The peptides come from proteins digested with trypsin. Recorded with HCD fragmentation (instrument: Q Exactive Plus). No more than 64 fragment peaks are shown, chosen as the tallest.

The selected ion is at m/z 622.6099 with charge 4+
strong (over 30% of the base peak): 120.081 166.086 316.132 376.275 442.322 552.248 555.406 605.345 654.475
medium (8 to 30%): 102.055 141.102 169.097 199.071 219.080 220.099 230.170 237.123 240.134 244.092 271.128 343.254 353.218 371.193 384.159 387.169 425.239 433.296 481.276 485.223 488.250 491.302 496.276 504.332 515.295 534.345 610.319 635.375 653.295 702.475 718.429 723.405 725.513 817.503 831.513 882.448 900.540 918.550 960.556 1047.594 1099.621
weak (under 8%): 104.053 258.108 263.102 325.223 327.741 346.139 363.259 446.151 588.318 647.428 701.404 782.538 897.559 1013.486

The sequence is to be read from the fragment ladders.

Neutral precursor mass: 2486.410 Da, from m/z 622.6099 at charge 4+.

y ladder from the C-terminus, baseline water + proton = 19.018:
y1 376.275: +357.257 = K(+229.16)
y2 491.302: +115.027 = D
y3 605.345: +114.043 = N
y4 718.429: +113.084 = L/I
y5 831.513: +113.084 = L/I
y6 960.556: +129.043 = E
Gap from the last y ion to MH+: 1526.86 = a gap (residues unknown)

The b ions, taken from the N-terminus, build up from a proton (1.007):
b1 343.254: +342.247 = L/I with the terminal +229.16
b2 442.322: +99.068 = V
b3 555.406: +113.084 = L/I
b4 702.475: +147.069 = F
b5 817.503: +115.028 = D
b6 918.550: +101.047 = T
b7 1047.594: +129.044 = E

b 1047.594 plus y 960.556 differs from the neutral mass plus two protons by 480.28 = a gap (residues unknown)

Putting the steps together: (+229.16)-LVLFDTE<480.28>ELLNDK(+229.16). This is not a full sequence. Read L as L or I.

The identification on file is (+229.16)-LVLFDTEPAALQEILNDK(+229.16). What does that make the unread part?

- PAALQ: calculated 480.270, observed 480.28
Peptide mass: 2486.404 Da (calculated).

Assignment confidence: near certain
What each peak is:
- 102.055: Imm-E
- 120.081: Imm-F
- 141.102: internal PA-CO
- 169.097: internal PA
- 230.170: intact tag
- 240.134: internal PAA
- 258.108: internal QE
- 263.102: internal FD
- 343.254: b1
- 353.218: internal PAAL
- 371.193: internal LQE
- 376.275: y1
- 442.322: b2
- 481.276: internal PAALQ
- 491.302: y2
- 555.406: b3
- 588.318: y3-NH3
- 605.345: y3
- 610.319: internal PAALQE
- 701.404: y4-NH3
- 702.475: b4
- 718.429: y4
- 817.503: b5
- 831.513: y5
- 900.540: b6-H2O
- 918.550: b6
- 960.556: y6
- 1047.594: b7